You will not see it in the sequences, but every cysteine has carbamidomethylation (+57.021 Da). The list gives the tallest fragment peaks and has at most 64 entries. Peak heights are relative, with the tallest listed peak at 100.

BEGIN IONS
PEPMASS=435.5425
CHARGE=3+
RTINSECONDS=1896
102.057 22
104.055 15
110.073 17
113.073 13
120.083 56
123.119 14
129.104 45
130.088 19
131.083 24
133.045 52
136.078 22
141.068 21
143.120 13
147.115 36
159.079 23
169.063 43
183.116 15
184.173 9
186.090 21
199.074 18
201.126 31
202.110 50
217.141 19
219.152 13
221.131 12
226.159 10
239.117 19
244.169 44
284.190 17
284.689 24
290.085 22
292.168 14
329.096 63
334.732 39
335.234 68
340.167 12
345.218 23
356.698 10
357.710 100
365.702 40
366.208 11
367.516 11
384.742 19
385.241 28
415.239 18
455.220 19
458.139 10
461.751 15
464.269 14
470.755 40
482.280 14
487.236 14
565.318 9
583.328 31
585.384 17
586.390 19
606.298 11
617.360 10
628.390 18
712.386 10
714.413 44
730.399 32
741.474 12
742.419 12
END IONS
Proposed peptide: EGCEVFTHTPK, secure, 99%
Modified residues: only the fixed ones | Share of listed intensity explained: 46% | Cleavages seen: 7 of 10
Explained peaks: 147.115 is y1 | 244.169 is y2 | 345.218 is y3 | 482.280 is y4 | 583.328 is y5 | 292.168 is y5^2 | 730.399 is y6 | 365.702 is y6^2 | 415.239 is y7^2 | 129.104 is y1-18 | 130.088 is y1-17 | 226.159 is y2-18 | 464.269 is y4-18 | 565.318 is y5-18 | 712.386 is y6-18 | 356.698 is y6-18^2 | 470.755 is y8-18^2 | 169.063 is b2-18 | 329.096 is b3-18 | 458.139 is b4-18 | 102.057 is a1 | 159.079 is a2 | 340.167 is THT internal | 487.236 is FTHT internal | 110.073 is Imm-H | 120.083 is Imm-F | 133.045 is Imm-C(cam)

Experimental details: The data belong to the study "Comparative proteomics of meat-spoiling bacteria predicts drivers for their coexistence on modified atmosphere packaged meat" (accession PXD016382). Sample conditions: material: bacterial cells; medium: meat simulation medium; time: exponential growth phase. Peptides were produced with trypsin as the protease. Acquisition details: instrument Q Exactive HF-X, fragmentation HCD.